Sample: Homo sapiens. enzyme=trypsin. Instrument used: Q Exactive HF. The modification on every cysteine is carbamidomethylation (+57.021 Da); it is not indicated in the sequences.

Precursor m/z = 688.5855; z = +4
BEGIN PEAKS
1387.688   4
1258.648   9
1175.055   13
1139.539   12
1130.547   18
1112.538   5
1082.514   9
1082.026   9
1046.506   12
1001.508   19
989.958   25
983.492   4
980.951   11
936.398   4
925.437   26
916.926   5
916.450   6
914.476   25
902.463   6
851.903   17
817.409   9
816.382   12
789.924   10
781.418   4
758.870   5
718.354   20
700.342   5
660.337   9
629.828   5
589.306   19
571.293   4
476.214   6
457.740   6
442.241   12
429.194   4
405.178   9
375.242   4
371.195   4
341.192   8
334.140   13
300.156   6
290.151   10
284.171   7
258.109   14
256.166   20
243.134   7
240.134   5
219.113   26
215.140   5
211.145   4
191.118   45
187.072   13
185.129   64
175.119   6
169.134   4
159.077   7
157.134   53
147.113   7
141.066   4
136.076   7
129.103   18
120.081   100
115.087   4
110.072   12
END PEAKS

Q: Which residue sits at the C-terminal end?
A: Residue: lysine (K).

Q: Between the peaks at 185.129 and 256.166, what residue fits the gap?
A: The residue mass of alanine (A) is 71.037, which matches the gap of 71.037.

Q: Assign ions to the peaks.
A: 147.11 y1 | 284.17 y2 | 341.19 y3 | 442.24 y4 | 718.35 y6 | 914.48 y8 | 457.74 y8++ | 1001.51 y9 | 1130.55 y10 | 1258.65 y11 | 629.83 y11++ | 1387.69 y12 | 758.87 y13++ | 816.38 y14++ | 851.90 y15++ | 925.44 y16++ | 989.96 y17++ | 1046.51 y18++ | 1139.54 y20++ | 1175.06 y21++ | 185.13 b2 | 256.17 b3 | 660.34 b7 | 902.46 b9 | 129.10 y1-H2O | 700.34 y6-H2O | 983.49 y9-H2O | 1112.54 y10-H2O | 916.93 y16-NH3++ | 980.95 y17-H2O++ | 571.29 b6-H2O | 157.13 a2 | 141.07 TG-H2O internal | 159.08 TG internal | 187.07 AD internal | 191.12 AF-CO internal | 215.14 LE-CO internal | 219.11 AF internal | 243.13 LE internal | 258.11 ADA internal | 290.15 AAF internal | 300.16 DAL internal | 334.14 FAD internal | 371.20 ADAL internal | 405.18 AFAD internal | 110.07 imm H | 120.08 imm F

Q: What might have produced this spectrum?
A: LAAFADALEFADEEKESPVEFTGHK (confidence 99%)

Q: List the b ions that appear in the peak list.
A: b2, b3, b7 and b9.

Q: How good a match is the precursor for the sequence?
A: Compared with the calculated m/z (688.5842), the error amounts to +1.9 ppm.

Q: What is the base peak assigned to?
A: The m/z 120.081 peak is imm F, meaning the immonium ion of phenylalanine.

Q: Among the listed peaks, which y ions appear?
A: y1, y2, y3, y4, y6, y8, y9, y10, y11, y12, y13, y14, y15, y16, y17, y18, y20 and y21.